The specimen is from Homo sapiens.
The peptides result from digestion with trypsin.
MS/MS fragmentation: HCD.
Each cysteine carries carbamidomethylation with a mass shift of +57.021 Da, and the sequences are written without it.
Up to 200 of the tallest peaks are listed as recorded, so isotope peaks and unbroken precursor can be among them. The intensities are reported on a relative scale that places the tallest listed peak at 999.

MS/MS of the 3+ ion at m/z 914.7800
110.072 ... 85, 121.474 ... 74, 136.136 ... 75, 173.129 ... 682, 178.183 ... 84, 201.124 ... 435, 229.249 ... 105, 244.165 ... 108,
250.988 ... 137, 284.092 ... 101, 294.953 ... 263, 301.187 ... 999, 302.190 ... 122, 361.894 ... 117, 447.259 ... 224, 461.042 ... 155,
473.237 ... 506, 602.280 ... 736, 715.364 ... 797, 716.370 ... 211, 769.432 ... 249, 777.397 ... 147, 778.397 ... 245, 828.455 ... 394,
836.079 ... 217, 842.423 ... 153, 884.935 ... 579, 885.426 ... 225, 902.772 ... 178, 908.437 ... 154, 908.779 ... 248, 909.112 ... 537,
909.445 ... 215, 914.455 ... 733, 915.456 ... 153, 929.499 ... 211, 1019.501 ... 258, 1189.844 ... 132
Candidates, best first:
#1 SLATWENENKIHCTQTLLEGDGPK selected as M+1 [very likely, 85%]
Mods: only the fixed ones
Theoretical neutral mass: 2740.3126 Da
Share of listed intensity explained: 58%
Precursor neutral mass: 2741.318 Da (M+1 peak)
Fragment matches: 110.072: imm. H; 173.129: a2; 201.124: b2; 244.165: y2; 301.187: y3; 302.190: y3 iso1; 473.237: y5; 602.280: y6; 715.364: y7; 716.370: y7 iso1; 828.455: y8; 908.437: precursor-H2O+++; 908.779: precursor-H2O+++ iso1; 909.112: precursor-H2O+++ iso2; 909.445: precursor-H2O+++ iso3; 929.499: y9